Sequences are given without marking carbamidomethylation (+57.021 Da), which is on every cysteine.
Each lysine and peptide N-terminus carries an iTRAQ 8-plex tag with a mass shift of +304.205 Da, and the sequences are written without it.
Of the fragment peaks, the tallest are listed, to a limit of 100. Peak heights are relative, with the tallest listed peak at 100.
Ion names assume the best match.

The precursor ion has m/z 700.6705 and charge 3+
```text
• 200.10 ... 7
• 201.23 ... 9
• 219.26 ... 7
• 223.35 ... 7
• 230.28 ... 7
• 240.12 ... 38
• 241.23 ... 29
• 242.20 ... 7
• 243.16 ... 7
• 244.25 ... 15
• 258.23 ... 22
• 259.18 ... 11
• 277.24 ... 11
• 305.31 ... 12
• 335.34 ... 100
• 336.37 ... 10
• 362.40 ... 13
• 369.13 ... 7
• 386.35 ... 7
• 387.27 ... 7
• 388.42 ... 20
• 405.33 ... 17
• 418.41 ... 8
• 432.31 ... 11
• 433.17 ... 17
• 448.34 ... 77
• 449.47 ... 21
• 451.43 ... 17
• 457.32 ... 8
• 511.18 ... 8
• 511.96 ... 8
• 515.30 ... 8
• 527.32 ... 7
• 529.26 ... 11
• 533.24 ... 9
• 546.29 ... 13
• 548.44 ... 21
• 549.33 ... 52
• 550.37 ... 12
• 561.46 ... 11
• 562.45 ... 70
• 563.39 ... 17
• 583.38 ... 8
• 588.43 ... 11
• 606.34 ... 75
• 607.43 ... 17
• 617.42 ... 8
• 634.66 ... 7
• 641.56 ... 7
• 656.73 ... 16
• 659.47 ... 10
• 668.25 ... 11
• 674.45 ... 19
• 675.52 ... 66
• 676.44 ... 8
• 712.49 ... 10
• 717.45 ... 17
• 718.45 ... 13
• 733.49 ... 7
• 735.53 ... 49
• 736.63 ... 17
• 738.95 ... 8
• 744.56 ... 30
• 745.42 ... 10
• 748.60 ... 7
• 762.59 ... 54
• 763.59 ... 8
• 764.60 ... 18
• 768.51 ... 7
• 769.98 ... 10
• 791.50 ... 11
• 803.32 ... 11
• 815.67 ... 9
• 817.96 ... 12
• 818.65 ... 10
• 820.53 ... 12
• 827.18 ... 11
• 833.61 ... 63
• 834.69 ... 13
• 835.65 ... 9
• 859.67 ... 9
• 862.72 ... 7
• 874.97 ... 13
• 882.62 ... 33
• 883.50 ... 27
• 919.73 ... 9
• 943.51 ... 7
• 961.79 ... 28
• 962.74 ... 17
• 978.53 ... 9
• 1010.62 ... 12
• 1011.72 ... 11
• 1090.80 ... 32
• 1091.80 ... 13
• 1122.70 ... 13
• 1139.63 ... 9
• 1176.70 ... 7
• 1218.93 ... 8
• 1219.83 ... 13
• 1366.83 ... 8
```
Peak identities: y2 at 335.34, y3 at 448.34, y4 at 549.33, y5 at 606.34, y6 at 735.53, y7 at 882.62, y8 at 1010.62, y9 at 1139.63, y10^2 at 634.66, y13^2 at 769.98, b1 at 362.40, b3 at 562.45, b4 at 675.52, b5 at 762.59, b6 at 833.61, b7 at 961.79, b8 at 1090.80, b8^2 at 546.29, b9 at 1218.93, b13^2 at 827.18, y5-18 at 588.43, y6-18 at 717.45, b5-18 at 744.56, b6-18 at 815.67, b7-18 at 943.51, b11-18^2 at 738.95, a2 at 405.33, y3 13C at 449.47, y4 13C at 550.37, b3 13C at 563.39, y5 13C at 607.43, b4 13C at 676.44, y6 13C at 736.63, b5-18 13C at 745.42, b5 13C at 763.59, b7 13C at 962.74, b8 13C at 1091.80
Leading candidate: GAELSAQEQM[Oxidation]EGTLCR
Probability correct: 0.99
Mods: oxidation on M10
Formula: C77[13C]7H142N25[15N]O32S2
Precursor error: -1.6 ppm
Intensity explained: 58%
Cleavages seen: 13 of 15
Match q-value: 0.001
Source protein: Spectrin beta chain, non-erythrocytic 2 (Sptbn2, Q9QWN8)
Position in protein: 2212-2227
Order taken from the database: A2-E3, C15-R16

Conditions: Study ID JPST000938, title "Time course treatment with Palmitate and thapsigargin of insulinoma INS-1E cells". In terms of species, the sample is from Rattus rattus. Experimental condition: material: INS-1E insulinoma cells; strain: INS-1E. Peptides were produced with trypsin as the protease. Acquired on LTQ Orbitrap Velos with CID. Fragment m/z values are accurate only to about 0.5.